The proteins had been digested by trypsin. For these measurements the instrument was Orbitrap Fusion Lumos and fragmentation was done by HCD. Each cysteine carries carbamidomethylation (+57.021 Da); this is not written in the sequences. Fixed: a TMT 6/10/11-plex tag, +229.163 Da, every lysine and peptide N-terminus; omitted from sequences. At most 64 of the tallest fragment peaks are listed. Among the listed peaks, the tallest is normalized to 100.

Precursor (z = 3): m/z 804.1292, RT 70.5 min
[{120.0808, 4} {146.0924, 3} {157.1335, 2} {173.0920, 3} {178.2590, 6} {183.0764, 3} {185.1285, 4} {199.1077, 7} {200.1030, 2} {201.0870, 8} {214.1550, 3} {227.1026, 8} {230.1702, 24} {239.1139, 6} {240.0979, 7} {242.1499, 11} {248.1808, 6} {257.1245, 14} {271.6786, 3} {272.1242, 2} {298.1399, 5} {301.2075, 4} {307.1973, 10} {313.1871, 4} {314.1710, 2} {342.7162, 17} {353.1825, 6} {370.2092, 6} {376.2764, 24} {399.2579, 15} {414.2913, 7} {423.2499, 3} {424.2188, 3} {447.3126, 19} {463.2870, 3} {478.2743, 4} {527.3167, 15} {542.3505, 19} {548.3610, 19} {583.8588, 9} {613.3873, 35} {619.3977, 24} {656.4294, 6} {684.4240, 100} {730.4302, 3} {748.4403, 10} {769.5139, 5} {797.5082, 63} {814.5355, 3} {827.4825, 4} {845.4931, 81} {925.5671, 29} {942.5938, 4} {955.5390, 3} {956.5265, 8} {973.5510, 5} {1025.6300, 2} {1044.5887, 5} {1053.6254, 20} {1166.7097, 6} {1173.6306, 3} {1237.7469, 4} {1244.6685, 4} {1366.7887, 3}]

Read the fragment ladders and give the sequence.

Since the precursor at m/z 804.1292 has charge 3+, its neutral mass is 2409.366 Da.

y series read C-terminus first; origin at water plus a proton (19.018):
y1 376.2764: +357.2586 = K(+229.16)
y2 447.3126: +71.0362 = A
y3 548.3610: +101.0484 = T
y4 619.3977: +71.0367 = A
y5 748.4403: +129.0426 = E
y6 845.4931: +97.0528 = P
y7 973.5510: +128.0579 = Q
y8 1044.5887: +71.0377 = A
y9 1173.6306: +129.0419 = E
y10 1244.6685: +71.0379 = A
MH+ - last y ion: 1165.70 = a gap of unknown composition

Stepping through the b ions from the N-terminus, beginning from a proton (1.007):
b1 301.2075: +300.2002 = A with the terminal +229.16
b2 414.2913: +113.0838 = L/I
b3 542.3505: +128.0592 = Q
b4 613.3873: +71.0368 = A
b5 684.4240: +71.0367 = A
b6 797.5082: +113.0842 = L/I
b7 925.5671: +128.0589 = Q
b8 1053.6254: +128.0583 = Q
b9 1166.7097: +113.0843 = L/I
b10 1237.7469: +71.0372 = A
b11 1366.7887: +129.0418 = E

For the matched peptide, ALQAAIQQLAEAQPEATAK, the calculated mass is 2409.363 Da. The masses do not tell L from I, so that choice is not read from the ladders.

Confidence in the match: 99%
What each peak is:
* 376.2764 = y1
* 447.3126 = y2
* 548.3610 = y3
* 619.3977 = y4
* 748.4403 = y5
* 845.4931 = y6
* 423.2499 = y6²⁺
* 973.5510 = y7
* 1044.5887 = y8
* 1173.6306 = y9
* 1244.6685 = y10
* 301.2075 = b1
* 414.2913 = b2
* 542.3505 = b3
* 613.3873 = b4
* 684.4240 = b5
* 797.5082 = b6
* 925.5671 = b7
* 1053.6254 = b8
* 1166.7097 = b9
* 1237.7469 = b10
* 1366.7887 = b11
* 730.4302 = y5-H2O
* 827.4825 = y6-H2O
* 955.5390 = y7-H2O
* 956.5265 = y7-NH3
* 478.2743 = y7-H2O²⁺
* 656.4294 = a5
* 769.5139 = a6
* 1025.6300 = a8
* 157.1335 = internal-AI-CO
* 173.0920 = internal-AT
* 183.0764 = internal-AE-H2O
* 185.1285 = internal-AI
* 199.1077 = internal-PE-CO
* 200.1030 = internal-QA
* 201.0870 = internal-AE
* 214.1550 = internal-LQ-CO
* 227.1026 = internal-PE
* 242.1499 = internal-LQ
* 257.1245 = internal-QQ
* 272.1242 = internal-AEA
* 298.1399 = internal-PEA
* 313.1871 = internal-LQA
* 314.1710 = internal-LAE
* 370.2092 = internal-IQQ
* 230.1702 = whole tag